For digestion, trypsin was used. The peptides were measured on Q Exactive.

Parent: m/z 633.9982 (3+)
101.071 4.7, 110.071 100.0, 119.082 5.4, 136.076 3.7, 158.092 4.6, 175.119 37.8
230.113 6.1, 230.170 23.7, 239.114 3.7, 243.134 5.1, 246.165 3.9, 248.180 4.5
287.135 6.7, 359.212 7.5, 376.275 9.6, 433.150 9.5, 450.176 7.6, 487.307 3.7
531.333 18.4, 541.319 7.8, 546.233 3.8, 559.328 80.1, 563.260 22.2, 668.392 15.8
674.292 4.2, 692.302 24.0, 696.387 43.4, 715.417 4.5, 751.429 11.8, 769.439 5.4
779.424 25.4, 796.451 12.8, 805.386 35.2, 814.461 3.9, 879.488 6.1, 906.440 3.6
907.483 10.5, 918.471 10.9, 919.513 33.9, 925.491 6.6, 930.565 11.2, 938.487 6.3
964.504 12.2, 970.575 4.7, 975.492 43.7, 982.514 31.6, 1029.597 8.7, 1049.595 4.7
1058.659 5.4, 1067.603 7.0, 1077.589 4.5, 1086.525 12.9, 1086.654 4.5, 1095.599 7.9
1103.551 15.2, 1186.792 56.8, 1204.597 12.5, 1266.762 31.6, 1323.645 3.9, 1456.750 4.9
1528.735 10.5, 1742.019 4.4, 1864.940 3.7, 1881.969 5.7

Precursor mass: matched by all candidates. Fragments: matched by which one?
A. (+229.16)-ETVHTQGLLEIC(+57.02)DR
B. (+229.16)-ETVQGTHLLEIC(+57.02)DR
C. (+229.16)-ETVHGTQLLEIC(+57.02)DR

Choose A, (+229.16)-ETVHTQGLLEIC(+57.02)DR. b and y ions that find a matching peak: 15 for A, 10 for B and 12 for C.

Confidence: 99%
Identified fragments: immonium Q = 101.07, immonium H = 110.07, y1-NH3 = 158.09, y1 = 175.12, int. TQ = 230.11, cleaved tag = 230.17, int. HT = 239.11, int. LE = 243.13, int. TQG = 287.14, b1 = 359.21, y3-NH3 = 433.15, y3 = 450.18, a3 = 531.33, b3-H2O = 541.32, y4-NH3 = 546.23, b3 = 559.33, y4 = 563.26, a4 = 668.39, y5-H2O = 674.29, y5 = 692.30, b4 = 696.39, b5-H2O = 779.42, y6 = 805.39, b6-H2O = 907.48, y7 = 918.47, b6 = 925.49, b7-H2O = 964.50, y8 = 975.49, b7 = 982.51, a8 = 1067.60, b8-H2O = 1077.59, y9-NH3 = 1086.53, b8 = 1095.60, y9 = 1103.55, y10 = 1204.60, y11-H2O = 1323.65